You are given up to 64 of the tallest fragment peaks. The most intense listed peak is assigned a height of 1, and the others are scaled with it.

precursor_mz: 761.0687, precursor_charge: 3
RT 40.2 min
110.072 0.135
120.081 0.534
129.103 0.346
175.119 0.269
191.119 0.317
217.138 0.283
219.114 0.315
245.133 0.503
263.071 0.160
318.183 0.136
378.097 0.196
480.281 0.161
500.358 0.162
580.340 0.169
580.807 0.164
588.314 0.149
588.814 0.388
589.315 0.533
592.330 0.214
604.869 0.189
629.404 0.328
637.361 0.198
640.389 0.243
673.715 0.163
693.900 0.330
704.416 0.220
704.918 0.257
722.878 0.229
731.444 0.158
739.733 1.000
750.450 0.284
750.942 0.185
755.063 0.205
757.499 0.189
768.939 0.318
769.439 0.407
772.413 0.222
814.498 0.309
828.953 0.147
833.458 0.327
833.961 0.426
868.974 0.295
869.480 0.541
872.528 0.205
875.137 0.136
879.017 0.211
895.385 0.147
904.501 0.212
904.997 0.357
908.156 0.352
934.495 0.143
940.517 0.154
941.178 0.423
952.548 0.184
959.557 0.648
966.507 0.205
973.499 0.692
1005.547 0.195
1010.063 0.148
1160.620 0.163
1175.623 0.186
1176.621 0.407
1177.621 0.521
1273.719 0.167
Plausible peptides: {"M(ox)DDFEKIINSLSDKEVILR": 0.99}
Modified residues: oxidation on M1 | Elemental formula: C99H165N25O34S | Mass error: +7.5 ppm | Explained intensity: 35% | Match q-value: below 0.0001 | Species: Methanococcus maripaludis | Neutral mass: 2280.184 Da | Residues whose order the peaks leave open: M1-D2, S10-L11, V16-L18
Annotated peaks: 739.733: precursor-CH4SO^3+, 959.557: y8, 120.081: imm. F, 693.900: y12^2+, 629.404: y5, 814.498: y14^2+, 750.450: y13^2+, 175.119: y1, 879.017: y15^2+, 755.063: precursor-H2O^3+, 872.528: y7, 637.361: y11^2+, 378.097: b3, 757.499: y6, 952.548: y16^2+, 580.340: y10^2+, 1273.719: y11, 673.715: y17^3+, 500.358: y4, 480.281: y8^2+, 263.071: b2, 1010.063: y17^2+, 895.385: b7

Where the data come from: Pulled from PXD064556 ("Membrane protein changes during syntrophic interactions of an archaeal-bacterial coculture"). The study covers Nitratidesulfovibrio vulgaris str. Hildenborough and Methanococcus maripaludis S2. Conditions of this sample: material: whole cells; medium: CCMA medium, anaerobic, 37 °C; time: stationary phase. The proteins were cleaved with trypsin. MS instrument: Orbitrap Exploris 480 | fragmentation: HCD.